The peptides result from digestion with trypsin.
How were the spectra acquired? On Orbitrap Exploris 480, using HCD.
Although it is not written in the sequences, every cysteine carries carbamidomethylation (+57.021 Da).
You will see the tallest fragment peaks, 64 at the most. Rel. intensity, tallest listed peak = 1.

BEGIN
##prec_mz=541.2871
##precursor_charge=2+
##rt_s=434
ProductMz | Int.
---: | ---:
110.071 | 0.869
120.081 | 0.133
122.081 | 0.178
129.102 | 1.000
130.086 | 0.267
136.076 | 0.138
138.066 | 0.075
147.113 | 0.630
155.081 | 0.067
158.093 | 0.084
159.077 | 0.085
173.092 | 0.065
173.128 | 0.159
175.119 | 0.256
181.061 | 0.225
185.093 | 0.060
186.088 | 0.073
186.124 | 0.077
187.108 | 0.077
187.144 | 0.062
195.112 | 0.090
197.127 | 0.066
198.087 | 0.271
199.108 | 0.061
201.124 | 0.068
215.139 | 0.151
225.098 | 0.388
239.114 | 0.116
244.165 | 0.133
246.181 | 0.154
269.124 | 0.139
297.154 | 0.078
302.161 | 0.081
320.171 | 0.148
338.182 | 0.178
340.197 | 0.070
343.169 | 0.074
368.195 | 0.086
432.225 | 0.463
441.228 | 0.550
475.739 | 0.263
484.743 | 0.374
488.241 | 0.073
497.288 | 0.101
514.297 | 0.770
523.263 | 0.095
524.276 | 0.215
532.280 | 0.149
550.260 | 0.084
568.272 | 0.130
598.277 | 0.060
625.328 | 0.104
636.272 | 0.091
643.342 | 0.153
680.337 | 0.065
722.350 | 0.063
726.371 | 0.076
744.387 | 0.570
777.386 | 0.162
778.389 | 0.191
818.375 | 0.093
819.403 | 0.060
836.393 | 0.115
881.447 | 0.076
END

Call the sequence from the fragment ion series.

The precursor ion at m/z 541.2871 carries charge 2+, so its neutral mass is 1080.560 Da.

y-ion series, C-terminus onward, starting at 19.018 (water plus a proton):
y1 147.113: +128.095 = K
y2 246.181: +99.068 = V
y(n) 514.297: +268.116 = maybe H + M; order not shown
y(n) 643.342: +129.045 = E
y(n) 744.387: +101.045 = T
y(n) 881.447: +137.060 = H
Beyond the last y ion, up to the whole peptide (MH+): 200.12 = maybe L/I + S, or T + V; order not shown

The b-ion series, read from the N-terminus, with a start of 1.007 (one proton):
b2 201.124: +200.117 = maybe L/I + S, or T + V; order not shown
b3 338.182: +137.058 = H
b5 568.272: +230.090 = maybe E + T, or M + V; order not shown
b7 722.350: +154.078 = maybe G + P; order not shown
b8 836.393: +114.043 = N
From the final b ion to the whole peptide (MH+ minus water): 227.16 = maybe K + V; order not shown

Putting the steps together: <200.117>HTE<154.078>NVK. This is not a full sequence.

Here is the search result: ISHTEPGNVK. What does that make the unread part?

Gap 200.117 -> IS (200.116)
Gap 154.078 -> PG (154.074)
Calculated mass 1080.556 Da; observed 1080.560 Da.

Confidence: firm, 99%
What each peak is: 147.113: y1 | 246.181: y2 | 514.297: y5 | 643.342: y6 | 744.387: y7 | 881.447: y8 | 441.228: y8^2 | 484.743: y9^2 | 201.124: b2 | 338.182: b3 | 568.272: b5 | 722.350: b7 | 836.393: b8 | 129.102: y1-H2O | 130.086: y1-NH3 | 625.328: y6-H2O | 726.371: y7-H2O | 432.225: y8-H2O^2 | 475.739: y9-H2O^2 | 320.171: b3-H2O | 550.260: b5-H2O | 818.375: b8-H2O | 173.128: a2 | 532.280: precursor-H2O^2 | 155.081: internal PG | 225.098: internal SH | 239.114: internal HT | 269.124: internal PGN | 368.195: internal PGNV | 110.071: immonium H